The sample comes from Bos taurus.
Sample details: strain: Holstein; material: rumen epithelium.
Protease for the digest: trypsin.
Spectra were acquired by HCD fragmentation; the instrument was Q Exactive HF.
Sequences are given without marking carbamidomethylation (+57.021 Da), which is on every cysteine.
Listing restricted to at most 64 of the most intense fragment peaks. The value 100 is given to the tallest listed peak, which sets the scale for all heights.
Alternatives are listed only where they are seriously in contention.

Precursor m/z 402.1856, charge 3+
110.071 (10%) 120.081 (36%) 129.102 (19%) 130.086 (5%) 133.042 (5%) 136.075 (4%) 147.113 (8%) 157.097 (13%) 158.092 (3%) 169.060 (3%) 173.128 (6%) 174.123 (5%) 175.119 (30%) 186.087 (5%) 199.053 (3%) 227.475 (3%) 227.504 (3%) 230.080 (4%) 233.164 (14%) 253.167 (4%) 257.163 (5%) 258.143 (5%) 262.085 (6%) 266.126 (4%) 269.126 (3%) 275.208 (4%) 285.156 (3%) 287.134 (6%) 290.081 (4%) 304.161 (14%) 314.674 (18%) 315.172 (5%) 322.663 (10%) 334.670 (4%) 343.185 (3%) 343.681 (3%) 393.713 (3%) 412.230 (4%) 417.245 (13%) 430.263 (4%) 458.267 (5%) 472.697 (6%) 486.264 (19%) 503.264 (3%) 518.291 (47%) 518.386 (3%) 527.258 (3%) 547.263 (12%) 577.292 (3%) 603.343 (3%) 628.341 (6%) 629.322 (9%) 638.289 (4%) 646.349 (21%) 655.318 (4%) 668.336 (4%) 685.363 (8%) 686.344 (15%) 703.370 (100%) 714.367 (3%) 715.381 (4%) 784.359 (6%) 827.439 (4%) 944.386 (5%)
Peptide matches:
#1 FICEQDHQK, 99%
Formula: C51H77N15O17S
Monoisotopic mass: 1203.5343 Da
Precursor mass error: +0.6 ppm
Cleavages seen: 6 of 8
Source protein: Heat shock protein 105 kDa (HSPH1, Q0IIM3)
Position in protein: 657-665
Taxon: Bos taurus
Stretches of unproven order: F1-I2, H7-Q8
Peak annotations:
110.071 (10%)(imm. H) 120.081 (36%)(imm. F) 129.102 (19%)(y(1)-H2O) 130.086 (5%)(y(1)-NH3) 133.042 (5%)(imm. C(cam)) 136.075 (4%)(none) 147.113 (8%)(y(1)) 157.097 (13%)(none) 158.092 (3%)(none) 169.060 (3%)(none) 173.128 (6%)(none) 174.123 (5%)(none) 175.119 (30%)(none) 186.087 (5%)(none) 199.053 (3%)(none) 227.475 (3%)(none) 227.504 (3%)(none) 230.080 (4%)(none) 233.164 (14%)(a(2)) 253.167 (4%)(none) 257.163 (5%)(y(2)-H2O) 258.143 (5%)(y(2)-NH3) 262.085 (6%)(none) 266.126 (4%)(none) 269.126 (3%)(none) 275.208 (4%)(none) 285.156 (3%)(none) 287.134 (6%)(none) 290.081 (4%)(none) 304.161 (14%)(none) 314.674 (18%)(none) 315.172 (5%)(none) 322.663 (10%)(none) 334.670 (4%)(none) 343.185 (3%)(none) 343.681 (3%)(none) 393.713 (3%)(none) 412.230 (4%)(y(3)) 417.245 (13%)(none) 430.263 (4%)(none) 458.267 (5%)(none) 472.697 (6%)(y(7)²⁺) 486.264 (19%)(none) 503.264 (3%)(none) 518.291 (47%)(none) 518.386 (3%)(none) 527.258 (3%)(y(4)) 547.263 (12%)(none) 577.292 (3%)(none) 603.343 (3%)(none) 628.341 (6%)(none) 629.322 (9%)(none) 638.289 (4%)(y(5)-NH3) 646.349 (21%)(none) 655.318 (4%)(y(5)) 668.336 (4%)(none) 685.363 (8%)(none) 686.344 (15%)(none) 703.370 (100%)(none) 714.367 (3%)(none) 715.381 (4%)(none) 784.359 (6%)(y(6)) 827.439 (4%)(none) 944.386 (5%)(y(7))
Likely also present: VGQTIER/2 at m/z 401.72, with b(2) 157.097, y(1) 175.119, b(3) 285.156, y(2) 304.161, y(3) 417.245, y(4) 518.291, y(5) 646.349, y(6) 703.370